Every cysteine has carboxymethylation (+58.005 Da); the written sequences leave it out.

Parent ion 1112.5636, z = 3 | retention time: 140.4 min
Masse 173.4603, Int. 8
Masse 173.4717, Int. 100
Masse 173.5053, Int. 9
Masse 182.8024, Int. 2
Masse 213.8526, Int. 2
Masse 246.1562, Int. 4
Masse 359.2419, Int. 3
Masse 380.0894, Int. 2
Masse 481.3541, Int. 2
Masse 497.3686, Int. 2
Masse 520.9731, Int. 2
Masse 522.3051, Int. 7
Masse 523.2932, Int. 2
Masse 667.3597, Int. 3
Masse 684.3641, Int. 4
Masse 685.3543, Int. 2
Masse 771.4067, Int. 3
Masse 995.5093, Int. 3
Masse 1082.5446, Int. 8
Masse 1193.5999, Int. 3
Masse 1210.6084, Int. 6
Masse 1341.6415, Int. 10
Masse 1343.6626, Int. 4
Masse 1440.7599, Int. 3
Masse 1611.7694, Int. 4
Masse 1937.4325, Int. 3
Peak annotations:
mz,ion
246.1562,y(2)
359.2419,y(3)
522.3051,y(4)
995.5093,y(9)
1082.5446,y(10)
1210.6084,y(11)
1341.6415,y(12)
1611.7694,y(15)
684.3641,b(8)
771.4067,b(9)
1193.5999,b(13)-H2O
Possible identities: {"AALSAGNVSPETIDSVIVGNVMQSSSDAIYLAR": 0.90}
Theoretical neutral mass: 3334.6715 Da
Intensity explained: 28%
Cleavages seen: 10 of 32
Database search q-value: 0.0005
Protein: Acetyl-CoA acyltransferase 2 (ACAA2, A0A8D0NUH5)
Protein positions: 39-71
Species: Sus scrofa
Precursor neutral mass: 3334.669 Da
Residues whose order the peaks leave open: A1-V8, P10-V18, G19-V21, S25-I29, A32-R33

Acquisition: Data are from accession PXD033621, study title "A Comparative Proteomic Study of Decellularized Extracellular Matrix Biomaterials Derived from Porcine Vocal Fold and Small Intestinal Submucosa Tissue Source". This sample is of Sus scrofa origin. Sample details: material: vocal fold; treatment: decellularized. Digestion protease: trypsin. Tandem mass spectra were obtained on Orbitrap Fusion.